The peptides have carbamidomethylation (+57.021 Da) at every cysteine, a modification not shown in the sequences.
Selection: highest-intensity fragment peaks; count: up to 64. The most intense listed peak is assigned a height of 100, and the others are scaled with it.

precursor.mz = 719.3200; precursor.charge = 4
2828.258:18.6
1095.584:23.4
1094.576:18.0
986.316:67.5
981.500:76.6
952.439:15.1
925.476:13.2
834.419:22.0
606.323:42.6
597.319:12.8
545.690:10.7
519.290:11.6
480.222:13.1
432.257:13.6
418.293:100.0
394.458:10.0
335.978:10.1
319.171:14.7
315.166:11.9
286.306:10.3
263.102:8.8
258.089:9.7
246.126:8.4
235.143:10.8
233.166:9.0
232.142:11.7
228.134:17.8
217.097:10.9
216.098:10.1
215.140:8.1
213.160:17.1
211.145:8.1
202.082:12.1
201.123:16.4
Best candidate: SNEHDDCQVTN(+0.98)PSTGHLFDLSSLSGR (prob. 0.80); alternatively SNEHDDCQ(+0.98)VTNPSTGHLFDLSSLSGR (prob. 0.05)
From protein: Cation-independent mannose-6-phosphate receptor (IGF2R, P11717); Observed mass: 2873.251 Da
Peak annotations for the first candidate:
| m/z | ion |
|---|---|
| 201.123 | internal VT |
| 202.082 | b2 |
| 228.134 | internal QV |
| 232.142 | y2 |
| 263.102 | internal FD |
| 319.171 | y3 |
| 432.257 | y4 |
| 480.222 | internal PSTGH |
| 519.290 | y5 |
| 606.323 | y6 |
| 834.419 | y8 |
| 981.500 | y9 |
| 986.316 | b8 |
| 1094.576 | y10 |
| 1095.584 | y10 isotope |

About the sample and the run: Derived from Homo sapiens. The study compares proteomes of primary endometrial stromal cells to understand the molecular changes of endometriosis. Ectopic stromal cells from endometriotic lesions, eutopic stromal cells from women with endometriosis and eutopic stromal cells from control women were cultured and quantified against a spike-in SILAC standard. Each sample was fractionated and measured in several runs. The sample: method: SILAC spike-in standard, Q Exactive LC-MS/MS. The peptides result from digestion with trypsin. Which fragmentation method? HCD.